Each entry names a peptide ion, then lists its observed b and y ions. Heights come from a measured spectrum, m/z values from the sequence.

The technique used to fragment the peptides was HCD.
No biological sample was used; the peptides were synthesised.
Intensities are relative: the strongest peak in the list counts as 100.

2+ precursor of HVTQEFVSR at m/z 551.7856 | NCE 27
175.1190 / 3 = y1
237.1346 / 84 = b2
262.1510 / 2 = y2
338.1823 / 4 = b3
361.2194 / 2 = y3
466.2408 / 2 = b4
508.2878 / 6 = y4
595.2834 / 3 = b5
637.3304 / 4 = y5
742.3519 / 1 = b6
765.3890 / 8 = y6
841.4203 / 2 = b7
866.4366 / 100 = y7
965.5051 / 20 = y8

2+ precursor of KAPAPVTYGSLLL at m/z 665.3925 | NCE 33
132.1019 / 25 = y1
200.1394 / 12 = b2
245.1860 / 96 = y2
297.1921 / 2 = b3
358.2700 / 1 = y3
368.2292 / 27 = b4
414.7343 / 4 = b8^2
443.2451 / 22 = b9^2
465.2820 / 2 = b5
486.7611 / 22 = b10^2
543.3031 / 7 = b11^2
564.3504 / 22 = b6
599.8452 / 4 = b12^2
665.3981 / 38 = b7
766.4345 / 1 = y7
828.4614 / 13 = b8
885.4828 / 15 = b9
962.5557 / 2 = y9
972.5149 / 68 = b10
1085.5990 / 100 = b11
1130.6456 / 2 = y11
1198.6830 / 11 = b12

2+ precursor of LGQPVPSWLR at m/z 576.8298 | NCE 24
171.1128 / 5 = b2
299.1714 / 34 = b3
329.6872 / 4 = y5^2
396.2242 / 1 = b4
427.7478 / 11 = y7^2
491.7771 / 5 = y8^2
495.2926 / 8 = b5
658.3671 / 33 = y5
757.4355 / 3 = y6
854.4883 / 100 = y7
1039.5684 / 2 = y9

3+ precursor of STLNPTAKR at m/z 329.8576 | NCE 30
175.1190 / 29 = y1
189.0870 / 11 = b2
238.1530 / 3 = y4^2
286.6794 / 62 = y5^2
303.2139 / 6 = y2
343.7008 / 13 = y6^2
374.2510 / 23 = y3
400.2429 / 2 = y7^2
475.2987 / 28 = y4
572.3515 / 100 = y5
686.3944 / 23 = y6

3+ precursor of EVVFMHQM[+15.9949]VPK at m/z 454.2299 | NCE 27
147.1128 / 8 = y1
229.1183 / 6 = b2
244.1656 / 36 = y2
343.2340 / 3 = y3
378.1971 / 50 = y6^2
443.7173 / 49 = y7^2
490.2694 / 4 = y4
517.2515 / 100 = y8^2
566.7857 / 52 = y9^2
618.3279 / 14 = y5
755.3868 / 17 = y6
886.4274 / 7 = y7

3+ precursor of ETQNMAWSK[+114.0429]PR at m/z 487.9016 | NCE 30
136.5895 / 1 = y2^2
175.1190 / 7 = y1
231.0975 / 2 = b2
257.6584 / 4 = y3^2
272.1717 / 54 = y2
301.1745 / 10 = y4^2
359.1561 / 2 = b3
394.2141 / 13 = y5^2
429.7327 / 2 = y6^2
473.1991 / 13 = b4
495.2529 / 2 = y7^2
514.3096 / 21 = y3
552.2744 / 1 = y8^2
601.3416 / 100 = y4
604.2396 / 8 = b5
675.2767 / 3 = b6
787.4210 / 67 = y5
858.4581 / 21 = y6
989.4985 / 4 = y7
1103.5415 / 1 = y8

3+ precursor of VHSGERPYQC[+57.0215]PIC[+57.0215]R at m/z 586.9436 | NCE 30
175.1190 / 2 = y1
237.1346 / 22 = b2
324.1666 / 2 = b3
545.2864 / 3 = y4
625.3000 / 1 = y9^2
705.3171 / 1 = y5
718.3321 / 15 = y11^2
761.8481 / 100 = y12^2
830.3776 / 4 = y13^2
1093.4917 / 2 = y8

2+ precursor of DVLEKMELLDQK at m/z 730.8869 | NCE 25
215.1026 / 40 = b2
275.1714 / 100 = y2
328.1867 / 40 = b3
390.1983 / 40 = y3
457.2293 / 40 = b4
616.3665 / 20 = y5
623.8392 / 100 = y10^2
673.3734 / 40 = y11^2
716.3647 / 20 = b6
745.4091 / 20 = y6
845.4073 / 20 = b7
876.4495 / 60 = y7
958.4914 / 20 = b8
1004.5445 / 40 = y8
1071.5754 / 20 = b9
1133.5870 / 40 = y9
1186.6024 / 80 = b10

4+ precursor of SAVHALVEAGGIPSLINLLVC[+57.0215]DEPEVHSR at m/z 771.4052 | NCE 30
175.1190 / 2 = y1
249.6428 / 1 = y4^2
262.1510 / 10 = y2
362.6905 / 14 = y6^2
395.2037 / 9 = b4
399.2099 / 17 = y3
404.2216 / 2 = b8^2
439.7402 / 6 = b9^2
466.2408 / 23 = b5
468.2509 / 9 = b10^2
496.7616 / 12 = b11^2
498.2783 / 7 = y4
564.7405 / 10 = y9^2
579.3250 / 29 = b6
614.2748 / 7 = y10^2
660.0070 / 33 = y17^3
670.8168 / 5 = y11^2
678.3933 / 32 = b7
724.3737 / 42 = y6
727.3588 / 6 = y12^2
784.3803 / 11 = y13^2
807.4359 / 25 = b8
840.9223 / 7 = y14^2
853.4163 / 21 = y7
878.4730 / 20 = b9
897.4644 / 6 = y15^2
935.4945 / 9 = b10
940.9803 / 7 = y16^2
968.4432 / 15 = y8
975.5148 / 2 = y27^3
989.5068 / 95 = y17^2
992.5160 / 100 = b11
1105.6000 / 17 = b12
1128.4739 / 39 = y9
1227.5422 / 29 = y10
1340.6263 / 18 = y11
1453.7104 / 5 = y12
1567.7533 / 5 = y13

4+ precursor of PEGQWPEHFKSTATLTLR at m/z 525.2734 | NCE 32
175.1190 / 24 = y1
195.1290 / 2 = y3^2
227.1026 / 32 = b2
251.6710 / 6 = y4^2
284.1241 / 9 = b3
288.2030 / 16 = y2
302.1949 / 4 = y5^2
389.2507 / 100 = y3
412.1827 / 25 = b4
425.5787 / 4 = y11^3
475.5580 / 4 = b12^3
481.2118 / 8 = b8^2
495.8008 / 2 = y9^2
499.2370 / 4 = b13^3
500.9438 / 9 = y13^3
502.3347 / 66 = y4
532.9196 / 2 = b14^3
554.7460 / 1 = b9^2
562.9703 / 2 = y14^3
569.3350 / 5 = y10^2
570.6143 / 1 = b15^3
598.2620 / 21 = b5
603.3824 / 65 = y5
618.7935 / 8 = b10^2
624.6636 / 7 = y16^3
637.8644 / 22 = y11^2
662.3094 / 5 = b11^2
667.6778 / 4 = y17^3
674.4196 / 19 = y6
702.3857 / 7 = y12^2
712.8333 / 4 = b12^2
748.3519 / 6 = b13^2
750.9121 / 44 = y13^2
775.4672 / 6 = y7
798.8757 / 6 = b14^2
824.3574 / 4 = b7
843.9517 / 13 = y14^2
862.4993 / 12 = y8
936.4918 / 2 = y16^2
961.4163 / 1 = b8
990.5942 / 6 = y9
1108.4846 / 2 = b9
1137.6626 / 4 = y10

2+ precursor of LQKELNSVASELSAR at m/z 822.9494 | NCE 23
242.1499 / 31 = b2
333.1881 / 15 = y3
499.2875 / 23 = b4
612.3715 / 23 = b5
662.3468 / 15 = y6
702.3781 / 100 = y13^2
726.4145 / 15 = b6
733.3839 / 46 = y7
766.4073 / 15 = y14^2
832.4523 / 15 = y8
912.5149 / 15 = b8
919.4843 / 23 = y9
1033.5272 / 38 = y10
1146.6113 / 23 = y11
1275.6539 / 38 = y12
1403.7489 / 15 = y13